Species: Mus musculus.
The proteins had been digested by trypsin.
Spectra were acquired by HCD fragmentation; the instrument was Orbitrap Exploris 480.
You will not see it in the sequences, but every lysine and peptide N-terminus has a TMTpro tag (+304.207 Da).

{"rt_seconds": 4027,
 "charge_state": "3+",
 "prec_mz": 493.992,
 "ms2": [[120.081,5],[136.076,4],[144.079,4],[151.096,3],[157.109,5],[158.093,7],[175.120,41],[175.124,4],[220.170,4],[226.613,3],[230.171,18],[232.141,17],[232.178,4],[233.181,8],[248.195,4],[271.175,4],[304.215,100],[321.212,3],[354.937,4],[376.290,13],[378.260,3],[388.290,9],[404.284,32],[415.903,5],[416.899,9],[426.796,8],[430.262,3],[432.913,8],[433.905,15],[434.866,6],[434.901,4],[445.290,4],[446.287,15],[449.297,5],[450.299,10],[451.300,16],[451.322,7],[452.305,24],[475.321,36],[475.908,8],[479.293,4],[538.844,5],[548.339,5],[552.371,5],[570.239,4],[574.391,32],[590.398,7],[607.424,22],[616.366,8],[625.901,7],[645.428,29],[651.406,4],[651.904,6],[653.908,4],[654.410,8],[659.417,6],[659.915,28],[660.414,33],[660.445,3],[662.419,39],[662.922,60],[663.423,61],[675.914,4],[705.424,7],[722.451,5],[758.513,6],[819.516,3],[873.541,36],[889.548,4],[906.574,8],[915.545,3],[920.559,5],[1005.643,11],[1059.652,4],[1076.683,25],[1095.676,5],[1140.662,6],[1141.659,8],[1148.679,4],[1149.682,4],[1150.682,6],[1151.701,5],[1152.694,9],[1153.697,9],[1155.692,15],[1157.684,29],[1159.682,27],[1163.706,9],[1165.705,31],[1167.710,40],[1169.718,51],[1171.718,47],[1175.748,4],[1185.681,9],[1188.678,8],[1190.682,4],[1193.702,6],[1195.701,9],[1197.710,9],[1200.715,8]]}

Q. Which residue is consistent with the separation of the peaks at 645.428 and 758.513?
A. A gap of 113.085 fits leucine or isoleucine (L/I), residue mass 113.084.

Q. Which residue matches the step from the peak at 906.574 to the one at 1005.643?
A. The step is 99.069; valine (V) has residue mass 99.068 and matches it.

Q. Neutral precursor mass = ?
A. First m/z − 1.00728, then × 3: 1478.954 Da.

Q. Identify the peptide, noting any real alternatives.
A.
- VAVALDKR (prob. 99%)

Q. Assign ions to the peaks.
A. y_2^2 = 304.215 | y_1 = 175.120 | b_6 = 873.541 | b_2 = 475.321 | b_1 = 404.284 | b_3 = 574.391 | b_4 = 645.428 | y_7 = 1076.683 | y_2 = 607.424 | a_1 = 376.290 | y_6 = 1005.643 | y_5 = 906.574 | y_1-NH3 = 158.093 | y_3-NH3 = 705.424 | y_2-NH3 = 590.398 | b_5 = 758.513 | y_7^2 = 538.844 | y_3 = 722.451 | y_1-H2O = 157.109 | y_5-NH3 = 889.548 | y_7-NH3 = 1059.652

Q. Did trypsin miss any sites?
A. 1, located after K7.

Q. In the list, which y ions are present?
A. y1, y2, y3, y5, y6 and y7.

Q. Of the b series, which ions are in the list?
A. b1, b2, b3, b4, b5 and b6.

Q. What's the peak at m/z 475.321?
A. That's b_2 at m/z 475.321, in other words the first 2 residues (VA), charge 1+.